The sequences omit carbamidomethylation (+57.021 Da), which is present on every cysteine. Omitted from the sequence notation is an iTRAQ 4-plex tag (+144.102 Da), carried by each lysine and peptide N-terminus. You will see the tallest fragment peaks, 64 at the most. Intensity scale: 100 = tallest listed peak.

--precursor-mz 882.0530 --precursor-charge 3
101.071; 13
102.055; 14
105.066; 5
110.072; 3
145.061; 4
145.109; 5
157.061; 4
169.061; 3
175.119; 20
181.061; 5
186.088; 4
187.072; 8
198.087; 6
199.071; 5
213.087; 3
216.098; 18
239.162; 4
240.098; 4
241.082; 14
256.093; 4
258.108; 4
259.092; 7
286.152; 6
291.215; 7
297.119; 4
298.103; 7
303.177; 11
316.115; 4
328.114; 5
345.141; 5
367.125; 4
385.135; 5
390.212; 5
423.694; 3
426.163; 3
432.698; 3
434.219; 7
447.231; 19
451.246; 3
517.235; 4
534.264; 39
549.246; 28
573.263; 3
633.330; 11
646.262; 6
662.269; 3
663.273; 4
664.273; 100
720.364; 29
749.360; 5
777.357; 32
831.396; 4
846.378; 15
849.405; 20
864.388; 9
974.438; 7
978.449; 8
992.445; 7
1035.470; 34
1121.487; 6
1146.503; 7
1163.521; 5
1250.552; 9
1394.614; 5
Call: GTMDDISQEEGSSQGEESVSGSQR
How sure: secure
Modified residues: only the fixed ones
Theoretical neutral mass: 2643.1324 Da
Error: +1.8 ppm
Bonds covered: 19 of 23
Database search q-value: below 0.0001
Source protein: Structural maintenance of chromosomes protein 1A (Smc1a, Q9CU62)
Residues: 945-968
Species: Mus musculus
Neutral mass: 2643.137 Da
Peak annotations:
- 664.273: b5
- 534.264: y5
- 1035.470: y10
- 777.357: b6
- 720.364: y7
- 549.246: b4
- 849.405: y8
- 175.119: y1
- 447.231: y4
- 216.098: int(SQ)
- 846.378: b7-H2O
- 241.082: int(EE-H2O)
- 102.055: imm(E)
- 101.071: imm(Q)
- 303.177: b2
- 633.330: y6
- 864.388: b7
- 978.449: y9
- 187.072: int(EG)
- 992.445: b8
- 434.219: b3
- 1146.503: y11-NH3
- 974.438: b8-H2O
- 259.092: int(EE)
- 298.103: int(EEG-H2O)
- 1121.487: b9
- 646.262: b5-H2O
- 286.152: y2-NH3
- 198.087: int(SQ-H2O)
- 145.109: whole tag
- 749.360: a6
- 345.141: int(SQE)
- 1163.521: y11
- 1394.614: y14
- 390.212: y3
- 316.115: int(EEG)
- 831.396: y8-H2O
- 258.108: int(QE)
- 517.235: y5-NH3
- 145.061: int(GS)
- 186.088: int(QG)
- 240.098: int(QE-H2O)
- 169.061: int(EG-H2O)
- 573.263: y11-H2O 2+

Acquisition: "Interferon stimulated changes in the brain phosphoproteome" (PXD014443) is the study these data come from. Origin (species): Mus musculus. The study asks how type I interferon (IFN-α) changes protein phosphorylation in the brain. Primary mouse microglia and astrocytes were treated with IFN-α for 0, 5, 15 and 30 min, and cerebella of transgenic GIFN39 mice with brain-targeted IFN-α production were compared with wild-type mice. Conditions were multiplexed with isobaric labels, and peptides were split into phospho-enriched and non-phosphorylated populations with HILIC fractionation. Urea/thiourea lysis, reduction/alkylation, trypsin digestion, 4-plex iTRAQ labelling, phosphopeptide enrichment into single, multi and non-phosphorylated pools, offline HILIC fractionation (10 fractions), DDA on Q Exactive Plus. Experimental condition: material: primary astrocytes; extract: singly phosphorylated peptides; fraction: 2. The proteins were cleaved with trypsin.